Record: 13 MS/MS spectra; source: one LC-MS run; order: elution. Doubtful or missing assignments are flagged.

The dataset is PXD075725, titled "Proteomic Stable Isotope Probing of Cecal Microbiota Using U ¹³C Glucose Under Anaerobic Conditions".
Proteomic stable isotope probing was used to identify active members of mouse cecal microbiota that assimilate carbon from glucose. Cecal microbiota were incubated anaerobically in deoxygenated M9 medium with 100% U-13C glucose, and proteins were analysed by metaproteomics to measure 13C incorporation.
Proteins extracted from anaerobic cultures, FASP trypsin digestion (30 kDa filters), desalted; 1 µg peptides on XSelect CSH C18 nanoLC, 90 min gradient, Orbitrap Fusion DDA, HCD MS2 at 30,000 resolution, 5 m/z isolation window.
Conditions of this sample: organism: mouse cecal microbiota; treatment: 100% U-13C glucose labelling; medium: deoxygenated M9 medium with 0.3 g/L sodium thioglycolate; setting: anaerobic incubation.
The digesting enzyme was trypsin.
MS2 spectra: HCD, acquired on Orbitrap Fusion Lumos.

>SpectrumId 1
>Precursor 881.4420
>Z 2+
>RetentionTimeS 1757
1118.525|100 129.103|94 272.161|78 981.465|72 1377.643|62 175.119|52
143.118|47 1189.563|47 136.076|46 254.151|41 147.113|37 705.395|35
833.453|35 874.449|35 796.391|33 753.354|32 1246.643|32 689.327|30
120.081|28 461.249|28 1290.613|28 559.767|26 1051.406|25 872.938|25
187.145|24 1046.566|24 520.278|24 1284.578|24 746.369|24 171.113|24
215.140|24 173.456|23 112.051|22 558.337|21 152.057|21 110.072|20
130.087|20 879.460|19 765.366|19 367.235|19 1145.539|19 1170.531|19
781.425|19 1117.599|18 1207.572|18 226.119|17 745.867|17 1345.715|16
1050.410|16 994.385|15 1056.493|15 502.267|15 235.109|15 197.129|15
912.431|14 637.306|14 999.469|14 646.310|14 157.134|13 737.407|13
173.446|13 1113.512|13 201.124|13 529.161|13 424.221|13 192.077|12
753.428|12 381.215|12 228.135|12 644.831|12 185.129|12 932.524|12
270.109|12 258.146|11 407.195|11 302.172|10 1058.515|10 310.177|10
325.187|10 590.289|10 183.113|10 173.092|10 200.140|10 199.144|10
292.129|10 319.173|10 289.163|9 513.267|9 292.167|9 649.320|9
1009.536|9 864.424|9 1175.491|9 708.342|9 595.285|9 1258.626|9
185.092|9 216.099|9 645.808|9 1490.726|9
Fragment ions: 147.113: y1 +K; 310.177: y2 +Y; 381.215: y3 +A; 705.395: y6 +PQV; 833.453: y8 +GA; 932.524: y9 +V; 1046.566: y10 +N; 1117.599: y11 +A; 1246.643: y12 +E; 1345.715: y13 +V; 129.103: y1-H2O; 130.087: y1-NH3; 292.167: y2-H2O; 110.072: imm H; 120.081: imm F; 136.076: imm Y
Sequence: EFHVEANVGAPQVAYK with an M+3 precursor
P(correct): 0.90
Other candidates: -

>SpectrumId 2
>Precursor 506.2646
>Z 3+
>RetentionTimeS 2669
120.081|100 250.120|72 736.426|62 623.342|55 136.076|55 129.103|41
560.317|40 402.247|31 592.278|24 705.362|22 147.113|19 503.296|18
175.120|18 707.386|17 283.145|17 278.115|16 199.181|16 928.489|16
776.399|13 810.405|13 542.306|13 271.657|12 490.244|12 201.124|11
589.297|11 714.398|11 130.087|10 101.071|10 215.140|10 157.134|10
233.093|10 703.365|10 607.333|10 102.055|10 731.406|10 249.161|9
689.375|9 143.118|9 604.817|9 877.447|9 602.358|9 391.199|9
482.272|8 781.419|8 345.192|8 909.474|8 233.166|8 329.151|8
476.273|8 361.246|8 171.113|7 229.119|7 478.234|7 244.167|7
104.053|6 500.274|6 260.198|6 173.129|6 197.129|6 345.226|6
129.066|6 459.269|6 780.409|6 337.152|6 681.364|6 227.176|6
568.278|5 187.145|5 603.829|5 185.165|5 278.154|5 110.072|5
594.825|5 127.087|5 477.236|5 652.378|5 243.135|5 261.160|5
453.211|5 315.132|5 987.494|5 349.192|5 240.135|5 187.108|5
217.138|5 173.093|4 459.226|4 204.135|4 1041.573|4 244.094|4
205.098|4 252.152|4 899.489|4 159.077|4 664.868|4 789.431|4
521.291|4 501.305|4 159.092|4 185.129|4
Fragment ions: 175.120: y1 +R; 345.226: y3 +GL; 402.247: y4 +G; 503.296: y5 +T; 252.152: y5²⁺; 560.317: y6 +G; 707.386: y7 +F; 603.829: y11²⁺; 568.278: b4; 681.364: b5 +L; 810.405: b6 +E; 542.306: y6-H2O; 271.657: y6-H2O²⁺; 689.375: y7-H2O; 345.192: y7-H2O²⁺; 594.825: y11-H2O²⁺; 283.145: a2; 500.274: internal KD(+14.02)LE; 102.055: imm E; 120.081: imm F; 136.076: imm Y
Sequence: FYKD(+14.02)LEFGTGGLR
P(correct): 0.80
Other candidates: FYK(+14.02)DLEFGTGGLR - 0.10

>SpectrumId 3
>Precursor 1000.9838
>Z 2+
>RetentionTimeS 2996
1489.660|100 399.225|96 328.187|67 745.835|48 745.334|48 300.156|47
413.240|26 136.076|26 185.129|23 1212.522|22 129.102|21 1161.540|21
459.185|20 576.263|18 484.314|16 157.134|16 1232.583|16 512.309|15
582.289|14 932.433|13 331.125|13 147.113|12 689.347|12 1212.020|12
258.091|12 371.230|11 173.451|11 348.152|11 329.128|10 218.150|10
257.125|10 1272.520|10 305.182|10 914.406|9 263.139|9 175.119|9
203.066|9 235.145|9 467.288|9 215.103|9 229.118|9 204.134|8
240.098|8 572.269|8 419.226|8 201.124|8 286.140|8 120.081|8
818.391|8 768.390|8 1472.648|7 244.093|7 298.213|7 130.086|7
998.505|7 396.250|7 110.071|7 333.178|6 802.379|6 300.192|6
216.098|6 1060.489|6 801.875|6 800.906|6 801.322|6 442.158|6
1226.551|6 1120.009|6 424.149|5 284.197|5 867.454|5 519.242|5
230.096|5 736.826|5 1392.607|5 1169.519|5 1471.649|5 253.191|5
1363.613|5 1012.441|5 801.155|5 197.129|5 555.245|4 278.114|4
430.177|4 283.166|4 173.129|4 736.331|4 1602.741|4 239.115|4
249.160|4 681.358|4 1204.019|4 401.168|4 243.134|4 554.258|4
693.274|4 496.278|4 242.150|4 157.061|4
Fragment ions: 147.113: y1 +K; 218.150: y2 +A; 333.178: y3 +D; 519.242: y5 +GE; 1392.607: y13; 1489.660: y14 +P; 745.334: y14²⁺; 1602.741: y15 +L; 801.875: y15²⁺; 215.103: b2 +VD; 328.187: b3 +I; 399.225: b4 +A; 512.309: b5 +L; 129.102: y1-H2O; 130.086: y1-NH3; 201.124: y2-NH3; 1471.649: y14-H2O; 736.331: y14-H2O²⁺; 736.826: y14-NH3²⁺; 300.192: a3; 371.230: a4; 484.314: a5; 298.213: internal IAL; 300.156: internal DIA; 413.240: internal DIAL; 745.835: y14²⁺ isotope; 802.379: y15²⁺ isotope; 1472.648: y14-H2O isotope
Sequence: VDIALPCATQNELNGEDAK
P(correct): 0.99
Other candidates: -

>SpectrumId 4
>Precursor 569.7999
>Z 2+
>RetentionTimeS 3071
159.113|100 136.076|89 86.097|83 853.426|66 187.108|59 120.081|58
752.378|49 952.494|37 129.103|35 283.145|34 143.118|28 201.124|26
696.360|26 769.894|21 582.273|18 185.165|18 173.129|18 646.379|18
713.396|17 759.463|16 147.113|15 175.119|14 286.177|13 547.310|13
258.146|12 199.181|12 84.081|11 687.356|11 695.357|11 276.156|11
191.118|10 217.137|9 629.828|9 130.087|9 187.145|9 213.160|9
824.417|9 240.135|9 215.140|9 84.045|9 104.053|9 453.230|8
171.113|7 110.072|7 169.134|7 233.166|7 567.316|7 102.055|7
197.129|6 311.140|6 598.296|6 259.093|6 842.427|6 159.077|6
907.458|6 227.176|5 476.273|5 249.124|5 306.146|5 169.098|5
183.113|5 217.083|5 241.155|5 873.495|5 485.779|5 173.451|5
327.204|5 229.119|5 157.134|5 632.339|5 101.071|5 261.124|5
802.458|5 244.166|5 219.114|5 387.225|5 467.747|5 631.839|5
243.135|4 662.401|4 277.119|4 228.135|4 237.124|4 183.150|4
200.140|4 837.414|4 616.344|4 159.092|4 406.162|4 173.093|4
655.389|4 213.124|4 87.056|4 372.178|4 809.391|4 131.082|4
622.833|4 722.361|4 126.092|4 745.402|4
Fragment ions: 175.119: y1 +R; 453.230: y3 +MF; 695.357: y5 +VE(+14.02); 752.378: y6 +G; 853.426: y7 +T; 952.494: y8 +V; 187.108: b2 +SV; 286.177: b3 +V; 387.225: b4 +T; 467.747: y8-H2O²⁺; 169.098: b2-H2O; 159.113: a2; 240.135: internal VTG-H2O; 258.146: internal VTG; 104.053: imm M; 120.081: imm F
Sequence: SVVTGVE(+14.02)MFR
P(correct): 0.25
Other candidates: -

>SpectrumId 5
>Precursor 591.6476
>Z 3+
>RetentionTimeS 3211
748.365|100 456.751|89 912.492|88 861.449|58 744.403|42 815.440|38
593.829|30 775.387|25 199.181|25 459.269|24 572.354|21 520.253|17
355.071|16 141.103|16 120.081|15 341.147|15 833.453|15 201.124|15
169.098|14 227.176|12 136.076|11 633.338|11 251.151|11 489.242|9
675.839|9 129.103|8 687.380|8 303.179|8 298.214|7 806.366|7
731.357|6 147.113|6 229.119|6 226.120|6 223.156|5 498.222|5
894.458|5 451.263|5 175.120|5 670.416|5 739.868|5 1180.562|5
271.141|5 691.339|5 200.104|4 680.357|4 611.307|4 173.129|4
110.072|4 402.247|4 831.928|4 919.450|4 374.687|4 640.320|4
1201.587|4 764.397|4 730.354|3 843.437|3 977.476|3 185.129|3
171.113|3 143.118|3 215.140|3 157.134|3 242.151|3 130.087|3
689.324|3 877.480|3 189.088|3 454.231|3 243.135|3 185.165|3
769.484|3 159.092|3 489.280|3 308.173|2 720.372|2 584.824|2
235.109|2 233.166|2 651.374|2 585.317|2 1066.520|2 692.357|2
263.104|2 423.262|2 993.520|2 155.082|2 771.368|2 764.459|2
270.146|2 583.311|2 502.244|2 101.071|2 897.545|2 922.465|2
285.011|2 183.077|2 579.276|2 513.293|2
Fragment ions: -
Sequence: no reliable match

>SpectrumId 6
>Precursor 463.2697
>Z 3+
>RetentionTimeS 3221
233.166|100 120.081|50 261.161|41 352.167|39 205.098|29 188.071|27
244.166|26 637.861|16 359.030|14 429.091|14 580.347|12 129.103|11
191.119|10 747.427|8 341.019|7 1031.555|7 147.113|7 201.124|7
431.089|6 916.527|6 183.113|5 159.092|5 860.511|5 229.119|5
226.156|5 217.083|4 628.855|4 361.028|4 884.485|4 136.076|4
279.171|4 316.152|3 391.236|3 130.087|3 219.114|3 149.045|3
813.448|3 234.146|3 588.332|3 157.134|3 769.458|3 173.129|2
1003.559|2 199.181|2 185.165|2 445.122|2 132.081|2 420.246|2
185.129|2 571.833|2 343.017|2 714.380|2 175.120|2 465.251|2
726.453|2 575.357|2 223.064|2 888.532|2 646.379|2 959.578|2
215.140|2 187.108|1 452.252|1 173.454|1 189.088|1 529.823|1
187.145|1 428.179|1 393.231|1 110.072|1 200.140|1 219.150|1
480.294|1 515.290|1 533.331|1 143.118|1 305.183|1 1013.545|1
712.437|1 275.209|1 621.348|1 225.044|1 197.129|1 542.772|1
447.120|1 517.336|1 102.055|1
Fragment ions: 147.113: y1 +K; 244.166: y2 +P; 391.236: y3 +F; 575.357: y5 +IA; 529.823: y9²⁺; 580.347: y10²⁺ +T; 637.861: y11²⁺ +D; 229.119: b2 +LD; 714.380: b6; 813.448: b7 +V; 621.348: b11²⁺; 129.103: y1-H2O; 130.087: y1-NH3; 226.156: y2-H2O; 571.833: y10-NH3²⁺; 628.855: y11-H2O²⁺; 201.124: a2; 120.081: imm F
Sequence: LDTIRDVIAFPK
P(correct): 0.99
Other candidates: -

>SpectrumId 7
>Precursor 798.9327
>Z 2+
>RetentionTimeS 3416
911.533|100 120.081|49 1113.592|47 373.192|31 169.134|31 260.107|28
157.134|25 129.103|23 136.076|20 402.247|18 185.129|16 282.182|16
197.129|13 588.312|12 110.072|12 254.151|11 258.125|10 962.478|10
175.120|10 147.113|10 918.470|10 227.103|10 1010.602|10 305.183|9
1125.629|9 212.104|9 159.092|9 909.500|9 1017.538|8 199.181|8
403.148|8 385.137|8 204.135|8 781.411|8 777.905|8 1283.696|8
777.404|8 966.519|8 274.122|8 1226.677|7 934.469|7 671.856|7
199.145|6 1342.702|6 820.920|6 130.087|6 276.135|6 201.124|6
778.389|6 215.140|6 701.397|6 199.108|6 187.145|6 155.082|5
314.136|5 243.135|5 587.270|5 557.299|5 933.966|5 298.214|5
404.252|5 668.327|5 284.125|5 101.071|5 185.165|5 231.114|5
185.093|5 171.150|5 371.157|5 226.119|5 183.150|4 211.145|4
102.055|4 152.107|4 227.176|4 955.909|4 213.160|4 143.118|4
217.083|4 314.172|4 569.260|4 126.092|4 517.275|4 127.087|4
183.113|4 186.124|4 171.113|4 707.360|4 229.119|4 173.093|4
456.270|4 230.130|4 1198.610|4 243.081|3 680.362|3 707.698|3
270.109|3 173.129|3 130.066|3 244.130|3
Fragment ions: 175.120: y1 +R; 402.247: y4 +GGI; 517.275: y5 +D; 588.312: y6 +A; 701.397: y7 +I; 911.533: y9 +PL; 456.270: y9²⁺; 1010.602: y10 +V; 1125.629: y11 +N(+0.98); 1226.677: y12 +T; 1283.696: y13 +G; 185.129: b2 +AL; 314.172: b3 +E; 587.270: b6 +GTN(+0.98); 569.260: b6-H2O; 668.327: b7-H2O; 157.134: a2; 298.214: internal LIA; 403.148: internal EGTN(+0.98); 102.055: imm E
Sequence: ALEGTN(+0.98)VPLIADGGIR
P(correct): 0.99
Other candidates: -

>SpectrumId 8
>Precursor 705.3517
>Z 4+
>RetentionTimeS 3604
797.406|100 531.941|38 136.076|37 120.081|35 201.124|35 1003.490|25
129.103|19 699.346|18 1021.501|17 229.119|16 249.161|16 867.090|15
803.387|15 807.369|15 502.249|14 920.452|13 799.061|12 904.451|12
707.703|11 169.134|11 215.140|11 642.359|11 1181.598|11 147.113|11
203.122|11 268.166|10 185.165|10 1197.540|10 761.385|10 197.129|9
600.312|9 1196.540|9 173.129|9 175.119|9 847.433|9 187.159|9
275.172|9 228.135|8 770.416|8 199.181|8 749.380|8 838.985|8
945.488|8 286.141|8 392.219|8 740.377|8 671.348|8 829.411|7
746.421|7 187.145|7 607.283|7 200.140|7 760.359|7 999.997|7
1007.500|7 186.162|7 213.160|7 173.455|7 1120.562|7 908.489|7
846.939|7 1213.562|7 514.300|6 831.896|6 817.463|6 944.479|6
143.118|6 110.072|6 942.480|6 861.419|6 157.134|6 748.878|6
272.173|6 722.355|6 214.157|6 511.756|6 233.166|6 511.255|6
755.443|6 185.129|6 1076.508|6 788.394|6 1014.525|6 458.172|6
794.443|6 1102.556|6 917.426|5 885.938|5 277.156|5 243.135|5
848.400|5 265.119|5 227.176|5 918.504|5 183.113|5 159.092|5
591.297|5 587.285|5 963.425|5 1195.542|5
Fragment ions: 175.119: y1 +R; 803.387: y8; 1181.598: y12; 591.297: y12²⁺; 740.377: y16²⁺; 797.406: y17²⁺ +N; 531.941: y17³⁺; 846.939: y18²⁺ +V; 707.703: y22³⁺; 229.119: b2 +DL; 286.141: b3 +G; 788.394: y17-H2O²⁺; 944.479: y20-H2O²⁺; 201.124: a2; 228.135: internal VGA; 110.072: imm H; 120.081: imm F; 847.433: y18²⁺ isotope
Sequence: DLGFDM(+15.99)SKVNVNGGAIALGHPVGASGC(+57.02)R with an M+3 precursor
P(correct): 0.65
Other candidates: DLGFDM(+15.99)SKVN(+0.98)VNGGAIALGHPVGASGC(+57.02)R with an M+2 precursor - 0.10

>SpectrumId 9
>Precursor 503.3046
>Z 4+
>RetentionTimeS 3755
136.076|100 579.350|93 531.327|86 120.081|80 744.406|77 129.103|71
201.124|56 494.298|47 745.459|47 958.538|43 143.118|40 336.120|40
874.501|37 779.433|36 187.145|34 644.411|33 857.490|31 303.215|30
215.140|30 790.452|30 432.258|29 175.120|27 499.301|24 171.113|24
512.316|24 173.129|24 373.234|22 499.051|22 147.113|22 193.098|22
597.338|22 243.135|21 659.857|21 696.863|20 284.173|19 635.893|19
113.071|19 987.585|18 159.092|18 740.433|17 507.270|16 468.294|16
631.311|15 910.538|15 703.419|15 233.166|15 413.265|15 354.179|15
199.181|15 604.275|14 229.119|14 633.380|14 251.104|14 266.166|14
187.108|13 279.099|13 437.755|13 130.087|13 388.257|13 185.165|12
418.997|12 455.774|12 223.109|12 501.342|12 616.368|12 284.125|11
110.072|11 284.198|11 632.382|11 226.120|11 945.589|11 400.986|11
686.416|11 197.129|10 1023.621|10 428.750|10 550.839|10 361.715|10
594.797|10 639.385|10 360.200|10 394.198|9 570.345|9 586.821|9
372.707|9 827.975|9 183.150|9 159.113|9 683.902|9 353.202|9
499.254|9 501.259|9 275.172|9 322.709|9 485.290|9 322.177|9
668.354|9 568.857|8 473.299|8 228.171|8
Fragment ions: -
Sequence: no peptide assigned

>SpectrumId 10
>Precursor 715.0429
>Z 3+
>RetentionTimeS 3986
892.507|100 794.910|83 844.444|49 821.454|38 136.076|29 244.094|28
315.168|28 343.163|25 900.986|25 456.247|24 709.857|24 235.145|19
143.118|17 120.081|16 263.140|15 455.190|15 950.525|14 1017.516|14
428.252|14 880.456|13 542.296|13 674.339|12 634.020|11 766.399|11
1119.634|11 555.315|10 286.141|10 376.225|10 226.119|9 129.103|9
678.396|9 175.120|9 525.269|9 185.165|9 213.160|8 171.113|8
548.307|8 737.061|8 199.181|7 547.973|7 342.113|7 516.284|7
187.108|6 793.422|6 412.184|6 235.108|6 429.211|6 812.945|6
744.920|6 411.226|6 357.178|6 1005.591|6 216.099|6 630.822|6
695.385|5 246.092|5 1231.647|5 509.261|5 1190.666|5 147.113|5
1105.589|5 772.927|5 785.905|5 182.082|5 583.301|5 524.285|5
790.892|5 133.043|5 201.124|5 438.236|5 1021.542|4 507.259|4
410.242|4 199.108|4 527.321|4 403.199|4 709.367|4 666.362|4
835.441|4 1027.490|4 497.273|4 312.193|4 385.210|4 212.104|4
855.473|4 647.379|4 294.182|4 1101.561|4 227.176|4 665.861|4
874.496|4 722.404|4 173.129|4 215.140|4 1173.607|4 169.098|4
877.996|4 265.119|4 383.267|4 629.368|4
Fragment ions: 175.120: y1 +R; 678.396: y6; 793.422: y7 +N(+0.98); 880.456: y8 +S; 1017.516: y9 +H; 509.261: y9²⁺; 1173.607: y11 +GV; 630.822: y12²⁺ +S; 674.339: y13²⁺ +S; 709.857: y14²⁺ +A; 766.399: y15²⁺ +I; 794.910: y16²⁺ +G; 844.444: y17²⁺ +V; 900.986: y18²⁺ +L; 950.525: y19²⁺ +V; 634.020: y19³⁺; 244.094: b3 +AGD; 343.163: b4 +V; 456.247: b5 +L; 555.315: b6 +V; 785.905: y16-H2O²⁺; 835.441: y17-H2O²⁺; 438.236: b5-H2O; 216.099: a3; 315.168: a4; 428.252: a5; 527.321: a6; 709.367: precursor-NH3³⁺; 383.267: internal LVGI; 385.210: internal GDVL; 120.081: imm F
Sequence: AGDVLVGIASSGVHSN(+0.98)GFSLVR
P(correct): 0.98
Other candidates: -

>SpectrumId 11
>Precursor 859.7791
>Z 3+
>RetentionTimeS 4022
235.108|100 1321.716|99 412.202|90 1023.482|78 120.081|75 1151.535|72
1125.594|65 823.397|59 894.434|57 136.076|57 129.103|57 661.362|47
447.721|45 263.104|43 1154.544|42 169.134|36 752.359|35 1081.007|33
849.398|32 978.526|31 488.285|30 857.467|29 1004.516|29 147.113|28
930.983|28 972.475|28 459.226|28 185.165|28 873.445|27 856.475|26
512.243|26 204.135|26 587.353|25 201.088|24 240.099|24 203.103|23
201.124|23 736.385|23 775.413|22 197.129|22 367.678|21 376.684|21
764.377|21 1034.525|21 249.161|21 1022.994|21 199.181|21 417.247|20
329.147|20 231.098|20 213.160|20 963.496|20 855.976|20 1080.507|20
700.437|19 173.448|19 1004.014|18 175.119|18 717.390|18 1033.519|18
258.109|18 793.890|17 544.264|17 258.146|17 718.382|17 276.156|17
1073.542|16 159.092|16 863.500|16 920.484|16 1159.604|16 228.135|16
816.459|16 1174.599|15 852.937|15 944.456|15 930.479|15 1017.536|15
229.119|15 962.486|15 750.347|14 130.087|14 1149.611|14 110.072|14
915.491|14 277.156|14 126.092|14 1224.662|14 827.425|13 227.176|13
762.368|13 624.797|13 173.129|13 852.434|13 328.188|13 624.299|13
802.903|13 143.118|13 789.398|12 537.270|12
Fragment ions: 147.113: y1 +K; 736.385: y7; 873.445: y8 +H; 1073.542: y10 +TV; 1174.599: y11 +T; 802.903: y15²⁺; 852.434: y16²⁺ +V; 930.479: y18²⁺ +GV; 1004.014: y19²⁺ +F; 1125.594: y21²⁺ +DK; 213.160: b2 +VL; 328.188: b3 +N(+0.98); 718.382: b6 +DKF; 775.413: b7 +G; 1159.604: b11; 852.937: b16²⁺; 129.103: y1-H2O; 130.087: y1-NH3; 258.146: y2-NH3; 793.890: y15-H2O²⁺; 277.156: b5-H2O²⁺; 185.165: a2; 110.072: imm H; 120.081: imm F; 930.983: y18²⁺ isotope; 1004.516: y19²⁺ isotope
Sequence: VLN(+0.98)DKFGVVEGLMTTVHSTTATQK
P(correct): 0.98
Other candidates: -

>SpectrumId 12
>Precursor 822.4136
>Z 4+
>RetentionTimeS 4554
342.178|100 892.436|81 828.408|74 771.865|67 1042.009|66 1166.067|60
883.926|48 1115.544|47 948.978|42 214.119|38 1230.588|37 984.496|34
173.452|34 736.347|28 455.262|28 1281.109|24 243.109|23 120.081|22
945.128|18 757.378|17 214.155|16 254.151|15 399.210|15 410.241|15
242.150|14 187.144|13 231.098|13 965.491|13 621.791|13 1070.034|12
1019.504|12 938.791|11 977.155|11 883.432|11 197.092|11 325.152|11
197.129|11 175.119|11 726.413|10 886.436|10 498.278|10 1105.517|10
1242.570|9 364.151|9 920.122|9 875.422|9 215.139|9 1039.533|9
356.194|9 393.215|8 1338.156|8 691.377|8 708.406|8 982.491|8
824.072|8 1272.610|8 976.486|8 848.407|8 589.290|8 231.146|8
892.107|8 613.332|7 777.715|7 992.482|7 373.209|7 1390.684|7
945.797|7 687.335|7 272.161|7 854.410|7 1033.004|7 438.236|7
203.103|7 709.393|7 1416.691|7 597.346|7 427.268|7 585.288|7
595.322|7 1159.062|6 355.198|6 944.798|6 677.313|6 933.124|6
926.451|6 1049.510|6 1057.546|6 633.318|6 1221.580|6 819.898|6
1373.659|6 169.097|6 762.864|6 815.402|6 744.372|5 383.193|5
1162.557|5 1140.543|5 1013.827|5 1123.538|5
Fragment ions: 175.119: y1 +R; 399.210: y3 +SH; 498.278: y4 +V; 597.346: y5 +V; 757.378: y6 +C(+57.02); 828.408: y7 +A; 1105.517: y9 +NY; 1242.570: y10 +H; 621.791: y10²⁺; 736.347: y12²⁺ +TQ; 771.865: y13²⁺ +A; 892.436: y15²⁺ +QL; 948.978: y16²⁺ +I; 984.496: y17²⁺ +A; 1042.009: y18²⁺ +D; 1115.544: y19²⁺ +F; 1166.067: y20²⁺ +T; 777.715: y20³⁺; 1281.109: y22²⁺ +SE(+14.02); 854.410: y22³⁺; 892.107: y23³⁺ +L; 1416.691: y25²⁺ +GT; 944.798: y25³⁺; 982.491: y26³⁺ +I; 214.119: b2 +VN; 342.178: b3 +Q; 455.262: b4 +I; 613.332: b6 +GT; 726.413: b7 +L; 1057.546: b10 +SE(+14.02)T; 1390.684: b13 +FDA; 677.313: y11-NH3²⁺; 762.864: y13-H2O²⁺; 819.898: y14-NH3²⁺; 883.432: y15-H2O²⁺; 883.926: y15-NH3²⁺; 1033.004: y18-H2O²⁺; 1272.610: y22-NH3²⁺; 197.092: b2-NH3; 325.152: b3-NH3; 438.236: b4-NH3; 595.322: b6-H2O; 708.406: b7-H2O; 709.393: b7-NH3; 1039.533: b10-H2O; 1373.659: b13-NH3; 427.268: a4; 187.144: internal TL-CO; 197.129: internal TL-H2O; 203.103: internal SE(+14.02)-CO; 214.155: internal QI-CO; 215.139: internal TL; 231.098: internal SE(+14.02); 242.150: internal QI; 243.109: internal NQ; 254.151: internal IGT-H2O; 272.161: internal IGT; 356.194: internal NQI; 364.151: internal TFD; 120.081: imm F; 945.128: y25³⁺ isotope
Sequence: VNQIGTLSE(+14.02)TFDAIQLATQHNYAC(+57.02)VVSHR
P(correct): 0.80
Other candidates: -

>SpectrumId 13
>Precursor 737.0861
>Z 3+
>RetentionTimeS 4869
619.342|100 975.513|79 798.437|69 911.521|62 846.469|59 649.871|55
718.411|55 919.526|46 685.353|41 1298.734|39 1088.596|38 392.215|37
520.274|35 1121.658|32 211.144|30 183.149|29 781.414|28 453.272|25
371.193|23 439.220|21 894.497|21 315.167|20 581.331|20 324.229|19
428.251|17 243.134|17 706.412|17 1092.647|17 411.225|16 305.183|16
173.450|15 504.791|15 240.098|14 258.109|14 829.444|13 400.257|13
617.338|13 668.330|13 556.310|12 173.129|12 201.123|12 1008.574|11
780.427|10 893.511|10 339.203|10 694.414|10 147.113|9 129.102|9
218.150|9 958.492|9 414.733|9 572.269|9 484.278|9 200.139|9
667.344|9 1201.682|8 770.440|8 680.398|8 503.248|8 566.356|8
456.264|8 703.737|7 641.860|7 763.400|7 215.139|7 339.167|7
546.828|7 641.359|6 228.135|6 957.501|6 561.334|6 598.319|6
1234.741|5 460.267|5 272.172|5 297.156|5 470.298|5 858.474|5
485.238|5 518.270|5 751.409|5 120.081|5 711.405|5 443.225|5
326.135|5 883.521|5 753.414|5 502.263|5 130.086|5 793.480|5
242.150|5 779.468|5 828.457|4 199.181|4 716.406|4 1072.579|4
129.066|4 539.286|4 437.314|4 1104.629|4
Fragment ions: 147.113: y1 +K; 218.150: y2 +A; 305.183: y3 +S; 392.215: y4 +S; 520.274: y5 +Q; 619.342: y6 +V; 1201.682: y11; 1298.734: y12 +P; 649.871: y12²⁺; 706.412: y13²⁺ +L; 201.123: b2 +IS; 315.167: b3 +N; 428.251: b4 +I; 556.310: b5 +Q; 685.353: b6 +E; 798.437: b7 +I; 911.521: b8 +L; 1008.574: b9 +P; 129.102: y1-H2O; 130.086: y1-NH3; 200.139: y2-H2O; 502.263: y5-H2O; 503.248: y5-NH3; 641.359: y12-NH3²⁺; 297.156: b3-H2O; 411.225: b4-NH3; 539.286: b5-NH3; 667.344: b6-H2O; 668.330: b6-NH3; 780.427: b7-H2O; 781.414: b7-NH3; 893.511: b8-H2O; 894.497: b8-NH3; 173.129: a2; 400.257: a4; 770.440: a7; 883.521: a8; 183.149: internal LP-CO; 211.144: internal LP; 215.139: internal EI-CO; 228.135: internal NI; 240.098: internal QE-H2O; 242.150: internal IQ; 243.134: internal EI; 258.109: internal QE; 324.229: internal ILP; 371.193: internal IQE; 443.225: internal SNIQ; 453.272: internal EILP; 484.278: internal IQEI; 485.238: internal NIQE; 680.398: internal PVLEQI; 641.860: y12-NH3²⁺ isotope
Sequence: ISNIQEILPVLEQIVQSSAK
P(correct): 0.45
Other candidates: ISNIQEILPLVEQIVQSSAK - 0.30